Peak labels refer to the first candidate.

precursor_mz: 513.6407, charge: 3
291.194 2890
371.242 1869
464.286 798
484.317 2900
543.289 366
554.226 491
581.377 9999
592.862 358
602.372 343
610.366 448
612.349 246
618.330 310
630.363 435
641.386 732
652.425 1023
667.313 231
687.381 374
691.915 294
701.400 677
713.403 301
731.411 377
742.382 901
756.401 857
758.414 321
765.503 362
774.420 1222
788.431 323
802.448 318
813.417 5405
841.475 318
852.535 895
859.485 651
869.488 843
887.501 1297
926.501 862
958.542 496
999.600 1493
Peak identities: 371.242 y3, 484.317 y4, 581.377 y5, 291.194 y5(2+), 652.425 y6, 765.503 y7, 852.535 y8, 999.600 y9, 592.862 y10(2+), 641.386 y11(2+), 691.915 y12(2+), 687.381 b6, 774.420 b7, 887.501 b8, 958.542 b9, 756.401 b7-H2O, 869.488 b8-H2O, 630.363 PK(cam)FSL internal, 701.400 PK(cam)FSLA internal
Peptide call: GVTPK(cam)FSLAPLVPR (confidence 90%)
Modifications: carbamidomethylation on K5
Calculated monoisotopic mass: 1537.8980 Da
Explained intensity: 69%
Cleavages seen: 10 of 13
Neutral mass: 1537.900 Da

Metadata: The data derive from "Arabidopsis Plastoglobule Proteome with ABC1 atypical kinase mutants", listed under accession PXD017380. The sample was prepared from Arabidopsis thaliana. Experimental condition: strain: Col-0; time: 2.5 weeks growth; medium: soil, 16 hour photoperiod. Peptides were produced with trypsin as the protease. The instrument was Q Exactive.